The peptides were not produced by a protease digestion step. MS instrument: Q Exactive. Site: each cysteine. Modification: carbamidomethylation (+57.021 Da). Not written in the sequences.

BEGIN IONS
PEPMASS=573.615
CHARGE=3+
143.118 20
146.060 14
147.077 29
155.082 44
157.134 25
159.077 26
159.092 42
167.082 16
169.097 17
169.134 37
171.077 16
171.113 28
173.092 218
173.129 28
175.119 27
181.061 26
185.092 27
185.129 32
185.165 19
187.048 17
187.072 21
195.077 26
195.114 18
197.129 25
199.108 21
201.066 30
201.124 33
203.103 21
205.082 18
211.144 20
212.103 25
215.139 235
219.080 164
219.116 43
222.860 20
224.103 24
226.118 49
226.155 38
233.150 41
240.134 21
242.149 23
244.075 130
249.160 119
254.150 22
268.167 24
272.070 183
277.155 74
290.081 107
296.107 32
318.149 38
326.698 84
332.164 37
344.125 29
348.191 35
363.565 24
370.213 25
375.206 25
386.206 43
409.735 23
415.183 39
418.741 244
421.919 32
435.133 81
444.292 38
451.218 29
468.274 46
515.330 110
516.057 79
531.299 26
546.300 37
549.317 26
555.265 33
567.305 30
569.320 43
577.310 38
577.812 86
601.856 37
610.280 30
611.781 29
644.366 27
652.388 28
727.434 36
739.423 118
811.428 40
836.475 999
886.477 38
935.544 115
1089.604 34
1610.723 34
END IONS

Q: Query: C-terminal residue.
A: It is arginine (R).

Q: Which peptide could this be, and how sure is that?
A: ECYLAM(+15.99)VPSHAVVAR (prob. 0.99)

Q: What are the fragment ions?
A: 836.475 is y8 | 418.741 is y8^2+ | 272.070 is b2-18 | 219.080 is int AM(+15.99) | 249.160 is int YL-28 | 739.423 is y7 | 935.544 is y9 | 515.330 is y5 | 290.081 is b2 | 326.698 is y6^2+ | 435.133 is b3-18 | 277.155 is int YL | 468.274 is y9^2+ | 577.310 is y11^2+ | 318.149 is int AM(+15.99)V | 444.292 is y4 | 169.134 is int VP-28 | 332.164 is int LAM(+15.99) | 348.191 is int YLA | 185.129 is int LA | 652.388 is y6 | 171.113 is int AV | 175.119 is y1 | 185.092 is int PS | 197.129 is int VP | 370.213 is y7^2+ | 157.134 is int LA-28 | 409.735 is y8-18^2+ | 143.118 is int AV-28 | 167.082 is int PS-18

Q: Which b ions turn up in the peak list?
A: b2.